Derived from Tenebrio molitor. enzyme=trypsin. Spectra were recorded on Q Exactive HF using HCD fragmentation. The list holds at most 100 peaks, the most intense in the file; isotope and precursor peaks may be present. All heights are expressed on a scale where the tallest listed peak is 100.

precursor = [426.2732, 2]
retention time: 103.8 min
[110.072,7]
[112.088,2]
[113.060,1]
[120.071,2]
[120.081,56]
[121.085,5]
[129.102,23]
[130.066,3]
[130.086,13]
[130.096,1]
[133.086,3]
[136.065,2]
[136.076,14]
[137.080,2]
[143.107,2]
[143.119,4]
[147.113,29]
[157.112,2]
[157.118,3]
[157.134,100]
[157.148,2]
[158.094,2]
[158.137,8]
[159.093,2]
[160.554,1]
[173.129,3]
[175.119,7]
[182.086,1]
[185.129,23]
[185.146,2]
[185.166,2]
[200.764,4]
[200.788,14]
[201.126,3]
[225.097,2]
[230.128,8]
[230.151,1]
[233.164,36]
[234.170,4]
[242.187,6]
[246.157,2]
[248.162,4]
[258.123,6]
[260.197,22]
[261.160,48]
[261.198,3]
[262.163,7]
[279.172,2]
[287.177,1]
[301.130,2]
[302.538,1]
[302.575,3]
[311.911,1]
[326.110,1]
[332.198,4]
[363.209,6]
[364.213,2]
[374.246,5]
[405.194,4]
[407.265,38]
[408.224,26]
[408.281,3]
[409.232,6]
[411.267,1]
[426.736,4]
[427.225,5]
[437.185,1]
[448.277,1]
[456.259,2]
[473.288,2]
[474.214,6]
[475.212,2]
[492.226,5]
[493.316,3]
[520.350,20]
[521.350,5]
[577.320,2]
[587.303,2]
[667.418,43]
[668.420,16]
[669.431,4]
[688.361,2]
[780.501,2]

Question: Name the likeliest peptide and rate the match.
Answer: ALFIFLK (99%)

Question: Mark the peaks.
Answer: a2 at 157.134 | imm F at 120.081 | int LF at 261.160 | y5 at 667.418 | y3 at 407.265 | int LF-28 at 233.164 | y1 at 147.113 | y1-18 at 129.102 | b2 at 185.129 | y2 at 260.197 | y4 at 520.350 | y5 13C at 668.420 | y1-17 at 130.086 | a2 13C at 158.137 | int LF 13C at 262.163 | y2-18 at 242.187 | imm F 13C at 121.085 | y4 13C at 521.350 | int LFI at 374.246 | int LF-28 13C at 234.170 | b3 at 332.198 | y2 13C at 261.198 | y6 at 780.501

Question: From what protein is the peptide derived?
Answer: glutathione transferase (GSTt1, A0A077D019), residues 16 to 22.

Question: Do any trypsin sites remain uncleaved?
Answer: None.